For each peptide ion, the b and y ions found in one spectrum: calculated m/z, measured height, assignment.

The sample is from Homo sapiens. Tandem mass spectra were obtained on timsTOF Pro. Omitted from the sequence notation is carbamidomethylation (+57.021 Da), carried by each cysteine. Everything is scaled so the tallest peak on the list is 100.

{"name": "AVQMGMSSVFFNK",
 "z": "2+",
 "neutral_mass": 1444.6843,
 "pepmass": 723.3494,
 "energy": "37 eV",
 "peaks": [[261.156, 34, "y2"], [299.171, 41, "b3"], [408.224, 51, "y3"], [430.212, 44, "b4"], [555.293, 60, "y4"], [618.274, 30, "b6"], [654.361, 44, "y5"], [705.306, 25, "b7"], [741.393, 100, "y6"], [828.425, 70, "y7"], [1016.487, 78, "y9"], [1147.527, 22, "y10"], [1275.586, 25, "y11"]]}

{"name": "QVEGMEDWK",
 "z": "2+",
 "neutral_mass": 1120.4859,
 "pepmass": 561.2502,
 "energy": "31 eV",
 "peaks": [[333.192, 51, "y2"], [448.219, 78, "y3"], [577.262, 41, "y4"], [708.302, 68, "y5"], [765.324, 100, "y6"], [894.366, 65, "y7"], [993.435, 50, "y8"]]}

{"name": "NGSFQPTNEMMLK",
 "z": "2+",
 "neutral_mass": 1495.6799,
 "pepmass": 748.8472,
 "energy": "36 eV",
 "peaks": [[259.104, 59, "b3"], [406.172, 66, "b4"], [522.278, 41, "y4"], [534.231, 56, "b5"], [765.363, 35, "y6"], [866.411, 44, "y7"], [963.464, 100, "y8"], [1091.522, 62, "y9"], [1106.457, 42, "b10"], [1238.591, 70, "y10"]]}

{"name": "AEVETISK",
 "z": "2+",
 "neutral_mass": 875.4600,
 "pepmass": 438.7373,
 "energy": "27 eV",
 "peaks": [[347.229, 74, "y3"], [448.277, 71, "y4"], [577.319, 93, "y5"], [676.388, 100, "y6"], [805.430, 91, "y7"]]}

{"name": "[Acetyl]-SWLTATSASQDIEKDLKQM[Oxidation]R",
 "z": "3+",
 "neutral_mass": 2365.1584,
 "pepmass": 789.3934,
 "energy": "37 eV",
 "peaks": [[530.261, 26, "b4"], [601.298, 45, "b5"], [789.401, 57, "y13++"], [806.419, 73, "y6"], [883.441, 58, "y15++"], [918.960, 100, "y16++"], [969.483, 72, "y17++"], [1026.026, 96, "y18++"]]}

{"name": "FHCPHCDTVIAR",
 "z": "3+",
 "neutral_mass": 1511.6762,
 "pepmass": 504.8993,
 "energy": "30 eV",
 "peaks": [[246.156, 44, "y2"], [285.135, 53, "b2"], [340.142, 10, "b5++"], [359.240, 100, "y3"], [445.165, 50, "b3"], [458.309, 29, "y4"], [486.240, 43, "y8++"], [559.356, 21, "y5"], [614.782, 63, "y10++"], [674.383, 38, "y6"], [834.414, 43, "y7"], [954.335, 4, "b7"], [971.473, 38, "y8"], [1068.526, 36, "y9"]]}

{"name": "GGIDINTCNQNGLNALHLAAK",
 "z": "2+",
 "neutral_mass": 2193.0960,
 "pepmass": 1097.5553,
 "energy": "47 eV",
 "peaks": [[343.161, 100, "b4"], [539.330, 54, "y5"], [671.336, 65, "b7"], [723.451, 83, "y7"], [837.494, 83, "y8"], [1187.511, 17, "b11"]]}

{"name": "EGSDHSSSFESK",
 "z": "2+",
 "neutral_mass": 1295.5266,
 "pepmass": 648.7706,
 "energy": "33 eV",
 "peaks": [[363.187, 53, "y3"], [526.189, 35, "b5"], [684.320, 100, "y6"], [700.253, 47, "b7"], [771.352, 72, "y7"], [1063.396, 38, "b10"]]}